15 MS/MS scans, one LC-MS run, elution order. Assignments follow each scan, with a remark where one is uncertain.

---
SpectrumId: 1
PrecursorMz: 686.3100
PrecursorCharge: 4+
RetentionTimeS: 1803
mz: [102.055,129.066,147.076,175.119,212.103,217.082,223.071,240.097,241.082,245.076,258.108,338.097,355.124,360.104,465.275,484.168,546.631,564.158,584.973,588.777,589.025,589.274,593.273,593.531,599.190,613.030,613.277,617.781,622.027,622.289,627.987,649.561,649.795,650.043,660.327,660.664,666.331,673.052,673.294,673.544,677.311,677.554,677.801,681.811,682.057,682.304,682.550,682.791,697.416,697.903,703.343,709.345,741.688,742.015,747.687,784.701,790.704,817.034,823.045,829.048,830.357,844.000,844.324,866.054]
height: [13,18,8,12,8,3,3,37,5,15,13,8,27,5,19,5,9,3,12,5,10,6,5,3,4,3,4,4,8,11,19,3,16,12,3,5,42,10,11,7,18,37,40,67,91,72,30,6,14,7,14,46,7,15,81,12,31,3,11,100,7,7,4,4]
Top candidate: EQDEDEDEDEDKPRPSRPSQGKR
Match confidence: 0.90
Modifications: none
Calculated mass: 2741.2125 Da
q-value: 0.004
Stretches of unproven order: E1-Q2, E10-D11, K12-K22
Fragment ions:
* 175.12 = y1
* 697.42 = y12++
* 465.28 = y12+++
* 546.63 = y14+++
* 584.97 = y15+++
* 627.99 = y16+++
* 666.33 = y17+++
* 709.35 = y18+++
* 747.69 = y19+++
* 790.70 = y20+++
* 829.05 = y21+++
* 258.11 = b2
* 240.10 = b2-H2O
* 241.08 = b2-NH3
* 355.12 = b3-H2O
* 484.17 = b4-H2O
* 599.19 = b5-H2O
* 102.06 = a1
* 681.81 = prec-H2O++++
* 682.06 = prec-NH3++++
* 217.08 = internal-DE-CO
* 245.08 = internal-DE
* 360.10 = internal-DED
* 682.30 = prec-NH3++++ iso1
* 682.55 = prec-NH3++++ iso2

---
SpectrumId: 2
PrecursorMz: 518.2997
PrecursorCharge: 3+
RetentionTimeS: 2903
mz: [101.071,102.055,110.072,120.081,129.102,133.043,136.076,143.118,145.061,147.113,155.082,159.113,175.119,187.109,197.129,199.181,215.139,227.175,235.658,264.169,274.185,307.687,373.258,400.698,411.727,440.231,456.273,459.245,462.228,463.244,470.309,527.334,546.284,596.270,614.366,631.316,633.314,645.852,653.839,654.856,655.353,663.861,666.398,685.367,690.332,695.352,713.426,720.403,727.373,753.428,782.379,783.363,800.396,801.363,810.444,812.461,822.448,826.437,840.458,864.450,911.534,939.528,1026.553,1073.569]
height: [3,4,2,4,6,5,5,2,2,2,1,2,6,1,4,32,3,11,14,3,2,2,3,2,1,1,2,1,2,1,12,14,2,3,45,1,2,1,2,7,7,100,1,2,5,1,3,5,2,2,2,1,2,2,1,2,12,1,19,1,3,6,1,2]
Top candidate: LLPRGESSVSGPVVR
Match confidence: 0.99
Modifications: none
Calculated mass: 1551.8733 Da
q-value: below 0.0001
Stretches of unproven order: P3-R4, G5-E6
Fragment ions:
* 175.12 = y1
* 274.19 = y2
* 373.26 = y3
* 470.31 = y4
* 235.66 = y4++
* 527.33 = y5
* 264.17 = y5++
* 614.37 = y6
* 307.69 = y6++
* 713.43 = y7
* 1073.57 = y11
* 663.86 = y13++
* 720.40 = y14++
* 227.18 = b2
* 666.40 = b6
* 753.43 = b7
* 840.46 = b8
* 939.53 = b9
* 1026.55 = b10
* 654.86 = y13-H2O++
* 655.35 = y13-NH3++
* 822.45 = b8-H2O
* 411.73 = b8-H2O++
* 199.18 = a2
* 812.46 = a8
* 911.53 = a9
* 145.06 = internal-SG
* 155.08 = internal-GP
* 159.11 = internal-SV-CO
* 187.11 = internal-SV
* 197.13 = internal-PV
* 102.06 = Imm-E

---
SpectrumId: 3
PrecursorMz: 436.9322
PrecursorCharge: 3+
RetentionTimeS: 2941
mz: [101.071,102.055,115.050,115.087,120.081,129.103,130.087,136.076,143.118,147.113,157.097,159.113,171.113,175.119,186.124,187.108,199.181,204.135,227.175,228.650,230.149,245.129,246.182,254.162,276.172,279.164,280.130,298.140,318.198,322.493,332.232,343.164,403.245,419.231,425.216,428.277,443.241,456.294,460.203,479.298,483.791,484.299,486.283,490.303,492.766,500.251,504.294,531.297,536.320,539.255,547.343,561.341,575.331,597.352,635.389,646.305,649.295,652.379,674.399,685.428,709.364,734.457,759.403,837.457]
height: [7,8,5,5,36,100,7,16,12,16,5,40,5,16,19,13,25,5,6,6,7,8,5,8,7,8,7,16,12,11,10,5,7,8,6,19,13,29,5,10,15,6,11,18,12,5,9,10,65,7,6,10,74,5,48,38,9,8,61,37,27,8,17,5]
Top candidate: RFVTAVVGFGKK
Match confidence: 0.95
Modifications: none
Calculated mass: 1307.7714 Da
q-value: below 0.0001
Stretches of unproven order: R1-V3, G10-K11
Fragment ions:
* 147.11 = y1
* 332.23 = y3
* 479.30 = y4
* 536.32 = y5
* 635.39 = y6
* 318.20 = y6++
* 734.46 = y7
* 403.25 = b3
* 504.29 = b4
* 575.33 = b5
* 674.40 = b6
* 129.10 = y1-H2O
* 130.09 = y1-NH3
* 486.28 = b4-H2O
* 279.16 = b5-H2O++
* 419.23 = internal-FVTA
* 120.08 = Imm-F

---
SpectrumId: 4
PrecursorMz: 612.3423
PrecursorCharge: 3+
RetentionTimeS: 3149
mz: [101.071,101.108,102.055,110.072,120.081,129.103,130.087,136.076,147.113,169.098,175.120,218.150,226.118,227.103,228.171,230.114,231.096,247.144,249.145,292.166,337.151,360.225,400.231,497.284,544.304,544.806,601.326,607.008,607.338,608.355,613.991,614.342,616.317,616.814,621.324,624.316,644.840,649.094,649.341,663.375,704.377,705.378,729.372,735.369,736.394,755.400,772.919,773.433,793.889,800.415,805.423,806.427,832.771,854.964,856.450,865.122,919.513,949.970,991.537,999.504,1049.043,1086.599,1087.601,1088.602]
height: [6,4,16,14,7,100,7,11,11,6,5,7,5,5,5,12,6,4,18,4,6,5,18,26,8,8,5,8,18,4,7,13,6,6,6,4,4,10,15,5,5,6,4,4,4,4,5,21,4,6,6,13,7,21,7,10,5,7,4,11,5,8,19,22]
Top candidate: KYTEVKPALTNMVAAAK
Match confidence: 0.90
Modifications: none
Calculated mass: 1834.0023 Da
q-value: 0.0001
Stretches of unproven order: K1-Y2, T3-V5, P7-L9, N11-V13
Fragment ions:
* 147.11 = y1
* 218.15 = y2
* 360.23 = y4
* 704.38 = y7
* 805.42 = y8
* 1086.60 = y11
* 292.17 = b2
* 621.32 = b5
* 129.10 = y1-H2O
* 130.09 = y1-NH3
* 614.34 = b11-H2O++
* 101.11 = a1
* 102.06 = Imm-E
* 136.08 = Imm-Y

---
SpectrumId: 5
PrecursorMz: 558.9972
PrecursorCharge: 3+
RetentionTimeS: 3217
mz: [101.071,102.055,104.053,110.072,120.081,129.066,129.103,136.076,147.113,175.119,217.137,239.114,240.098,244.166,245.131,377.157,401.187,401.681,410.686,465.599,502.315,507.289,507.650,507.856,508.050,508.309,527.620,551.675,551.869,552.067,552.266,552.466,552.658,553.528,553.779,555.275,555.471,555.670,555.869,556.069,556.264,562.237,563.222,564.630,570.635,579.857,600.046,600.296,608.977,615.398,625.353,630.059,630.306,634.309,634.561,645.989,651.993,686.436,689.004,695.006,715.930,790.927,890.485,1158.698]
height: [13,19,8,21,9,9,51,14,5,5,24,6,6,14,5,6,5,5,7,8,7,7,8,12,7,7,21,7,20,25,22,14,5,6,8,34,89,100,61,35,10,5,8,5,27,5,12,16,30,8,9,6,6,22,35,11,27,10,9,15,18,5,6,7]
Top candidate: M(+15.99)IAGKPLYVALAQRK
Match confidence: 0.90
Modifications: oxidation on M1
Calculated mass: 1673.9651 Da
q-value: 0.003
Stretches of unproven order: M1-K5, P6-Y8, A12-R14
Fragment ions:
* 147.11 = y1
* 502.32 = y4
* 615.40 = y5
* 686.44 = y6
* 1158.70 = y10
* 579.86 = y10++
* 890.49 = b8
* 129.10 = y1-H2O
* 101.07 = Imm-Q
* 104.05 = Imm-M
* 136.08 = Imm-Y

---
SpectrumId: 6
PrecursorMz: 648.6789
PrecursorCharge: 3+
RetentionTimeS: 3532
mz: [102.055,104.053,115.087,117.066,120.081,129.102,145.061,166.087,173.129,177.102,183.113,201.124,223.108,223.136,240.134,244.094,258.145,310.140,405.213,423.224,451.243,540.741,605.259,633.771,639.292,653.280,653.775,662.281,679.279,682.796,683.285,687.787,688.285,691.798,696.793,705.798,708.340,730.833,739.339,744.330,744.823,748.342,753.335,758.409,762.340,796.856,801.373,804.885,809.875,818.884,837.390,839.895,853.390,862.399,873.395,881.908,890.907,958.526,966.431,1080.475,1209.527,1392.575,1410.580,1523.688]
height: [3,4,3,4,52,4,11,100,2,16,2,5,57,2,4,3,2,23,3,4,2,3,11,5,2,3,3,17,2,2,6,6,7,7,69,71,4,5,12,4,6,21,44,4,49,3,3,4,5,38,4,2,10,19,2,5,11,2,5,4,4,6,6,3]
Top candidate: AAMENGVLTVTVPKEEQK
Match confidence: 0.60
Not ruled out: none of these (prob. 0.40)
Fragment ions:
* 758.41 = y6
* 958.53 = y8
* 129.10 = y1-H2O
* 258.15 = y2-NH3
* 115.09 = a2
* 102.06 = Imm-E
* 104.05 = Imm-M

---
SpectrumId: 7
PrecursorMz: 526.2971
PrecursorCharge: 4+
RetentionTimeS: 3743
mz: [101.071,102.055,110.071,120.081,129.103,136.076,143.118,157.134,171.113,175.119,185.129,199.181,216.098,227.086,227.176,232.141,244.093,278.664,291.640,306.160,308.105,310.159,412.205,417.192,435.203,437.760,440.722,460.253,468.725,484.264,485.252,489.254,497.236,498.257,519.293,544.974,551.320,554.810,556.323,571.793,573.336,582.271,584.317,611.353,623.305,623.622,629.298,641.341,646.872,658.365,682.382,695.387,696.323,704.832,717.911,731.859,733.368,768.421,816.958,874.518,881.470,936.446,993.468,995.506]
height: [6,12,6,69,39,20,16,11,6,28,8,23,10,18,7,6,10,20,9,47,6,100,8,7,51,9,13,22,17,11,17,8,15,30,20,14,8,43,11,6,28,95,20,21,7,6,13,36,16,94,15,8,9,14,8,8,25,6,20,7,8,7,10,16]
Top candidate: IINEPTAAAIAYGLDKKASR
Match confidence: 0.99
Modifications: none
Calculated mass: 2101.1532 Da
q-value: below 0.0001
Stretches of unproven order: N3-E4, P5-T6, G13-S19
Fragment ions:
* 175.12 = y1
* 874.52 = y8
* 437.76 = y8++
* 519.29 = y9++
* 554.81 = y10++
* 611.35 = y11++
* 646.87 = y12++
* 717.91 = y14++
* 816.96 = y16++
* 544.97 = y16+++
* 227.18 = b2
* 881.47 = b9
* 199.18 = a2
* 102.06 = Imm-E
* 136.08 = Imm-Y

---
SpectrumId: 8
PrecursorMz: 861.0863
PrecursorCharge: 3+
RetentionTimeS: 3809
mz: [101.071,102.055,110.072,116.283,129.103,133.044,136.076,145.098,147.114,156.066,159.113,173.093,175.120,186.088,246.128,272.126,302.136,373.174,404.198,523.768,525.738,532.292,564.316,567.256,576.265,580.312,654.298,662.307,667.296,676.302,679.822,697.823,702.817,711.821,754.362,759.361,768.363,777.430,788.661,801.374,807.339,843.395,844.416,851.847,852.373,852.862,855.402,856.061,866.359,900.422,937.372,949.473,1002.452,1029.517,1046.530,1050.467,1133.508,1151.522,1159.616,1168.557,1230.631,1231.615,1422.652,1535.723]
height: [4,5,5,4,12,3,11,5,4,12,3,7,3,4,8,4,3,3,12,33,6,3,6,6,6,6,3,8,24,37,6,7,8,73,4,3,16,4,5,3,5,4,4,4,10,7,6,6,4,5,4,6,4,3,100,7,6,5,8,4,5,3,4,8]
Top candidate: FVEMHHEALQEALPGDNVGFNVK
Match confidence: 0.90
Modifications: none
Calculated mass: 2580.2431 Da
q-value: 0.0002
Stretches of unproven order: F1-E11, G15-D16, N17-V18, G19-N21
Fragment ions:
* 147.11 = y1
* 564.32 = y5
* 777.43 = y7
* 949.47 = y9
* 1046.53 = y10
* 523.77 = y10++
* 1159.62 = y11
* 580.31 = y11++
* 1230.63 = y12
* 676.30 = b11++
* 1422.65 = b12
* 711.82 = b12++
* 1535.72 = b13
* 768.36 = b13++
* 1168.56 = b21++
* 129.10 = y1-H2O
* 1029.52 = y10-NH3
* 667.30 = b11-H2O++
* 702.82 = b12-H2O++
* 759.36 = b13-H2O++
* 855.40 = prec-NH3+++
* 101.07 = Imm-Q
* 102.06 = Imm-E
* 110.07 = Imm-H

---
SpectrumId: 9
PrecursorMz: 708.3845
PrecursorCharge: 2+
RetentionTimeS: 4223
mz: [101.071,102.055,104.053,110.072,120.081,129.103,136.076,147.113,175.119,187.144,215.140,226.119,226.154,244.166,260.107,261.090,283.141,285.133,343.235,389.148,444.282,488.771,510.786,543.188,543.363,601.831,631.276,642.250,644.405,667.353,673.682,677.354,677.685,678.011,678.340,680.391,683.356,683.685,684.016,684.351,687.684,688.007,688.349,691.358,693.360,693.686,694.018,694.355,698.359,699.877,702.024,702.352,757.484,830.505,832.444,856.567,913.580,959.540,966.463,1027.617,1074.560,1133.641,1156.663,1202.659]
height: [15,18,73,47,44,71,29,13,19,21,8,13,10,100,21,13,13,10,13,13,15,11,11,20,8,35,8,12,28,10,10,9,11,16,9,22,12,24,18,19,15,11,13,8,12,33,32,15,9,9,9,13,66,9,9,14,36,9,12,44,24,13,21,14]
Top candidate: AGMENGVLTVTVPK
Match confidence: 0.99
Modifications: none
Calculated mass: 1414.7490 Da
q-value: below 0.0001
Stretches of unproven order: A1-M3, G6-V7, T9-V10
Fragment ions:
* 147.11 = y1
* 244.17 = y2
* 343.24 = y3
* 444.28 = y4
* 644.41 = y6
* 757.48 = y7
* 913.58 = y9
* 1027.62 = y10
* 1156.66 = y11
* 260.11 = b3
* 389.15 = b4
* 129.10 = y1-H2O
* 226.15 = y2-H2O
* 543.19 = b6-NH3
* 642.25 = b7-NH3
* 101.07 = a2
* 699.88 = prec-NH3++
* 102.06 = Imm-E
* 104.05 = Imm-M

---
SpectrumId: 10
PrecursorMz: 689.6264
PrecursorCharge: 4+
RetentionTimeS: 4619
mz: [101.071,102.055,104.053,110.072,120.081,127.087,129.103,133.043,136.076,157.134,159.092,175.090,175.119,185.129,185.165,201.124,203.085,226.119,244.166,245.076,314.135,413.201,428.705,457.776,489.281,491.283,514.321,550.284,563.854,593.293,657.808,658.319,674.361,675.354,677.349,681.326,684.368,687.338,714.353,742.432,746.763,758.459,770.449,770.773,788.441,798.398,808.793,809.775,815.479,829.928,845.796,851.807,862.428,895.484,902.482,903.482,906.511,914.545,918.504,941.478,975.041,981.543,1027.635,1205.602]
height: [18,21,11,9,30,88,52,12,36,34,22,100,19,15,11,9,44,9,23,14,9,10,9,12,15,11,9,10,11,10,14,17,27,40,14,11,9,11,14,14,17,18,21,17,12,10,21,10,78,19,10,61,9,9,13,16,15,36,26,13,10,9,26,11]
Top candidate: AMEDAGLQKSQIDEIVLVGGSTRIPK
Match confidence: 0.99
Modifications: none
Calculated mass: 2754.4586 Da
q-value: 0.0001
Stretches of unproven order: G6-K9, S10-I12, D13-I15, G20-I24, P25-K26
Fragment ions:
* 244.17 = y2
* 758.46 = y7
* 815.48 = y8
* 914.55 = y9
* 457.78 = y9++
* 1027.64 = y10
* 514.32 = y10++
* 563.85 = y11++
* 742.43 = y14++
* 906.51 = y17++
* 746.76 = y21+++
* 770.45 = y22+++
* 808.79 = y23+++
* 851.81 = y24+++
* 895.48 = y25+++
* 203.09 = b2
* 129.10 = y1-H2O
* 175.09 = a2
* 101.07 = Imm-Q
* 102.06 = Imm-E
* 104.05 = Imm-M

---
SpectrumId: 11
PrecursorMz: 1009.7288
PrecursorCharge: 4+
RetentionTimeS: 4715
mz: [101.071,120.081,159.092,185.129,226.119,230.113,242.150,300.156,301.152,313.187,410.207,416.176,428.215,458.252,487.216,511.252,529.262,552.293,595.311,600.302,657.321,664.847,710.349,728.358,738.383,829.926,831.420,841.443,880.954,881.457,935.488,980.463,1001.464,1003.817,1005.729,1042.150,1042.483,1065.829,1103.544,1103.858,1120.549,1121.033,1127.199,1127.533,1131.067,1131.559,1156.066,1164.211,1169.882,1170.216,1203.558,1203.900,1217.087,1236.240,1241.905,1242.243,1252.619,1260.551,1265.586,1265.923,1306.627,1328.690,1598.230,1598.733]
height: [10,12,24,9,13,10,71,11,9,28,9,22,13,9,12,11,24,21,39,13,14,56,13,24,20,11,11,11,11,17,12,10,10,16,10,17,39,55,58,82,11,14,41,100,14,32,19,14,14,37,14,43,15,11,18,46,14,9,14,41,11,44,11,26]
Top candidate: GAIADTQAIADAC(+57.02)SSGHVAGYSGDVWFPQPAPKDHPWR
Match confidence: 0.99
Modifications: carbamidomethylation on C13
Calculated mass: 4034.8758 Da
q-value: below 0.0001
Stretches of unproven order: G1-I3, D11-V18, G20-D24, P28-Q29, P30-A31, P32-D34, P36-R38
Fragment ions:
* 458.25 = y3
* 595.31 = y4
* 935.49 = y7
* 552.29 = y9++
* 1328.69 = y11
* 664.85 = y11++
* 738.38 = y12++
* 831.42 = y13++
* 880.95 = y14++
* 1120.55 = y19++
* 1156.07 = y20++
* 1042.15 = y28+++
* 1598.23 = y29++
* 1065.83 = y29+++
* 1127.20 = y31+++
* 1169.88 = y32+++
* 1203.56 = y33+++
* 1241.91 = y34+++
* 1265.59 = y35+++
* 242.15 = b3
* 313.19 = b4
* 428.22 = b5
* 529.26 = b6
* 657.32 = b7
* 728.36 = b8
* 841.44 = b9
* 410.21 = b5-H2O
* 511.25 = b6-H2O
* 101.07 = a2
* 185.13 = internal-AI
* 226.12 = internal-PQ
* 230.11 = internal-TQ
* 300.16 = internal-IAD
* 301.15 = internal-TQA
* 416.18 = internal-ADTQ
* 120.08 = Imm-F
* 159.09 = Imm-W
* 881.46 = y14++ iso1
* 1042.48 = y28+++ iso1
* 1127.53 = y31+++ iso1
* 1170.22 = y32+++ iso1
* 1203.90 = y33+++ iso1
* 1242.24 = y34+++ iso1
* 1265.92 = y35+++ iso1
* 1598.73 = y29++ iso1

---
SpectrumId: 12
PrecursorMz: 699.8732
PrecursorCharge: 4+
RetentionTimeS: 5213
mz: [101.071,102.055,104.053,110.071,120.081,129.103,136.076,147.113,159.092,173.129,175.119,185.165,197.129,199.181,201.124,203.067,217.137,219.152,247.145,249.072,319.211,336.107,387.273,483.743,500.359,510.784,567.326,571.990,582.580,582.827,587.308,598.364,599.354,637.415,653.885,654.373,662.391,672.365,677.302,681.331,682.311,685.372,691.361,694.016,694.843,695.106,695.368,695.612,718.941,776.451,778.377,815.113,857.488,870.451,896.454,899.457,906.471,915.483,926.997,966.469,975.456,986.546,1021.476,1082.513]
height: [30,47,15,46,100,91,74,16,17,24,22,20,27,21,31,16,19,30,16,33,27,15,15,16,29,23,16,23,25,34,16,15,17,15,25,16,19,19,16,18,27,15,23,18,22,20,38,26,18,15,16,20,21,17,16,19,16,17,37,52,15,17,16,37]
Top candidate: (-17.03)-QLEDGRTLADYDIQKESTLHLVLR
Match confidence: 0.99
Modifications: cyclisation to pyroglutamate on the N-terminus
Calculated mass: 2795.4454 Da
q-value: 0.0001
Stretches of unproven order: Q1-E3, D4-R6, T7-L8, K15-L19, V22-L23
Fragment ions:
* 175.12 = y1
* 387.27 = y3
* 500.36 = y4
* 637.42 = y5
* 319.21 = y5++
* 598.36 = y10++
* 662.39 = y11++
* 718.94 = y12++
* 776.45 = y13++
* 915.48 = y15++
* 815.11 = y21+++
* 682.31 = b6
* 896.45 = b8
* 1082.51 = b10
* 653.89 = y11-NH3++
* 197.13 = a2
* 695.37 = prec-H2O++++
* 695.61 = prec-NH3++++
* 101.07 = Imm-Q
* 102.06 = Imm-E
* 110.07 = Imm-H
* 136.08 = Imm-Y

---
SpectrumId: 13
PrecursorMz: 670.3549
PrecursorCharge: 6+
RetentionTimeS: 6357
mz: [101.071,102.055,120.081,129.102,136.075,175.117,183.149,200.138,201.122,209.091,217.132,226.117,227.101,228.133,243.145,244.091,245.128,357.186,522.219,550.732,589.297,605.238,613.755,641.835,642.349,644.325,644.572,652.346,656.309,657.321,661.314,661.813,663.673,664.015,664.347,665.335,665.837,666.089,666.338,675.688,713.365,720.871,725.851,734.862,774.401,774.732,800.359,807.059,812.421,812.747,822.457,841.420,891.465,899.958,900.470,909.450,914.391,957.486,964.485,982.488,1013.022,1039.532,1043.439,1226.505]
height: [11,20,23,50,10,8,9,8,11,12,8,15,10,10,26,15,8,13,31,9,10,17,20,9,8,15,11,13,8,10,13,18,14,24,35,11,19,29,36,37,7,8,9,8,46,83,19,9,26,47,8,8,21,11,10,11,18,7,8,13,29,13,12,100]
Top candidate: TNDRPSIGNLAGANSLLNALPEEVIQHTFNLKSQQAR
Match confidence: 0.60
Not ruled out: none of these (prob. 0.40)
Fragment ions:
* 175.12 = y1
* 589.30 = y5
* 899.96 = y15++
* 964.49 = y16++
* 1013.02 = y17++
* 675.69 = y17+++
* 713.37 = y18+++
* 841.42 = b8
* 734.86 = b15++
* 357.19 = y3-NH3
* 720.87 = y12-NH3++
* 891.47 = y15-NH3++
* 725.85 = b15-H2O++
* 101.07 = Imm-Q
* 102.06 = Imm-E
* 120.08 = Imm-F

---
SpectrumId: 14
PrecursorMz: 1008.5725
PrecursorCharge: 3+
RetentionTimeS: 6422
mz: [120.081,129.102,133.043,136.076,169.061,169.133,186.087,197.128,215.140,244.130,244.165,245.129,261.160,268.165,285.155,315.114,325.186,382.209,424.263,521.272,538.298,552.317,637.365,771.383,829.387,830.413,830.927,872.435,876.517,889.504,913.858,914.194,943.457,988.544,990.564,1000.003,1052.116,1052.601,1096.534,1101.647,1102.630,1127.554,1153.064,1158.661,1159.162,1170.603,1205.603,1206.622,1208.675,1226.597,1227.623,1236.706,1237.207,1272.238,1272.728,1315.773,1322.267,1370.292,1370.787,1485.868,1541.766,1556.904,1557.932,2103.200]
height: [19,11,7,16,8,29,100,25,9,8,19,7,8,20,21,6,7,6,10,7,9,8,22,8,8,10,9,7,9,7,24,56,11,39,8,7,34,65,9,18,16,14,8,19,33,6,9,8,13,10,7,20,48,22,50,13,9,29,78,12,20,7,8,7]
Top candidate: ANVPVAGVNVPVVGGHAGITILPLFSQATPK
Match confidence: 0.90
Modifications: none
Calculated mass: 3022.6968 Da
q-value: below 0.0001
Stretches of unproven order: A1-N2, G7-V8, N9-V10, P11-H16, G18-I19, T20-I21, P23-T29, P30-K31
Fragment ions:
* 244.17 = y2
* 988.54 = y9
* 1101.65 = y10
* 1315.77 = y12
* 1485.87 = y14
* 1556.90 = y15
* 2103.20 = y21
* 1052.12 = y21++
* 1158.66 = y23++
* 1236.71 = y25++
* 1272.24 = y26++
* 1370.29 = y28++
* 913.86 = y28+++
* 186.09 = b2
* 285.16 = b3
* 382.21 = b4
* 552.32 = b6
* 129.10 = y1-H2O
* 169.06 = b2-NH3
* 268.17 = internal-PVA
* 325.19 = internal-PVAG
* 538.30 = internal-PVAGVN
* 120.08 = Imm-F
* 914.19 = y28+++ iso1
* 1159.16 = y23++ iso1
* 1237.21 = y25++ iso1
* 1370.79 = y28++ iso1

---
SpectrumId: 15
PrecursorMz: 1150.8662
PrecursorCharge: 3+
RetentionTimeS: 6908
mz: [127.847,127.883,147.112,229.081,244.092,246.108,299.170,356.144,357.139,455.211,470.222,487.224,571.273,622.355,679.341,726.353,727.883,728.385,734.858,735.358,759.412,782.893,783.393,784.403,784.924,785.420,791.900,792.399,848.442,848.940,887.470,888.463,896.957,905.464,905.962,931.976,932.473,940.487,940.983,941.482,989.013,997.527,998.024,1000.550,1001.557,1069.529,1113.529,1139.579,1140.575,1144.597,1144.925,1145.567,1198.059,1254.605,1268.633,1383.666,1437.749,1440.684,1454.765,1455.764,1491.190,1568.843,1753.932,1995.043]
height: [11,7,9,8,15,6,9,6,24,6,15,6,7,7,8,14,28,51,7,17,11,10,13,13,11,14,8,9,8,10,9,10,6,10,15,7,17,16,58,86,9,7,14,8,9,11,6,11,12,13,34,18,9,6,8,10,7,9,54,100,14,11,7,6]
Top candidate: (+42.01)-ADQLTDEQISEFKEAFSLFDKDGDGC(+57.02)ITTK
Match confidence: 0.90
Modifications: acetylation on the N-terminus and carbamidomethylation on C26
Calculated mass: 3449.5821 Da
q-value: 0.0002
Stretches of unproven order: A1-D2, D6-Q8, S10-S17, L18-D24, G25-T29
Fragment ions:
* 147.11 = y1
* 679.34 = y6
* 735.36 = y13++
* 1198.06 = y21++
* 1254.61 = y22++
* 1440.68 = y25++
* 1491.19 = y26++
* 229.08 = b2
* 357.14 = b3
* 470.22 = b4
* 571.27 = b5
* 726.35 = y13-H2O++
Apparently also in the isolation window: TNDRPSIGNLAGANSLLNALPEEVIQHTFNLK (3+), giving b4 487.22, y5 622.36, y6 759.41, y7 887.47, y8 1000.55, b11 1139.58, y12 1454.77

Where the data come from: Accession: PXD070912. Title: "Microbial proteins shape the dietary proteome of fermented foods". Conditions of this sample: material: tempeh; extract: SDS lysate, S-Trap tryptic peptides. Digestion: trypsin. Tandem mass spectra were obtained on Orbitrap Exploris 480 by means of HCD fragmentation.